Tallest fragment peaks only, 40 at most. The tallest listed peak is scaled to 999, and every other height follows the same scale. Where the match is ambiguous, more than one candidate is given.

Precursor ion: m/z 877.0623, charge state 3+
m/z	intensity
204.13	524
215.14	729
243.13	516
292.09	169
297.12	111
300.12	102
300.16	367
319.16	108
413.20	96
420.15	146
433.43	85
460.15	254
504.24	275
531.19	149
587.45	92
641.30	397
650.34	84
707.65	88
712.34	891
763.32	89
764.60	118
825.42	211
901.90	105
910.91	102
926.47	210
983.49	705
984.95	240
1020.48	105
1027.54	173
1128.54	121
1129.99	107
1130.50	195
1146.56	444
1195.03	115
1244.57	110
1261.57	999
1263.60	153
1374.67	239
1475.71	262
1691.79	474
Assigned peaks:
mz,ion
204.13,y2 +GK
319.16,y3 +D
504.24,y5 +NA
641.30,y6 +H
712.34,y7 +A
825.42,y8 +I
926.47,y9 +T
983.49,y10 +G
1146.56,y11 +Y
1261.57,y12 +D
1374.67,y13 +I
1475.71,y14 +T
243.13,b2 +IE
300.16,b3 +G
1128.54,y11-H2O
1244.57,y12-NH3
215.14,a2
Sequence: IEGAGM[Oxidation]AFETETIDYGTIAHNADGK picked at isotope +2 90%
Modified residues: oxidation on M6
Molecular formula: C112H171N29O42S
Theoretical neutral mass: 2626.1857 Da
Cleavages seen: 14 of 24
Taxon: Flavobacterium johnsoniae
Order not fixed by the main ion series: I1-E2, A4-E11, N21-A22, G24-K25

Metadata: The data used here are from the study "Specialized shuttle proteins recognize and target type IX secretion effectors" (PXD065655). The sample was obtained from Flavobacterium johnsoniae. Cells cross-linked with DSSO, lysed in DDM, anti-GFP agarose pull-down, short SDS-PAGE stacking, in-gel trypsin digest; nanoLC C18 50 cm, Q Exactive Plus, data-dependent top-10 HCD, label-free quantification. Sample details: strain: CJ1827 (streptomycin-resistant derivative of ATCC 17061); material: cell lysate; medium: Casitone Yeast Extract (CYE); extract: anti-GFP co-immunoprecipitation after DSSO cross-linking. Proteolytic enzyme: trypsin. Measurements were performed with Q Exactive Plus as the instrument. These are deconvoluted peaks, so an ion of higher charge, the precursor included, can appear at its 1+ m/z.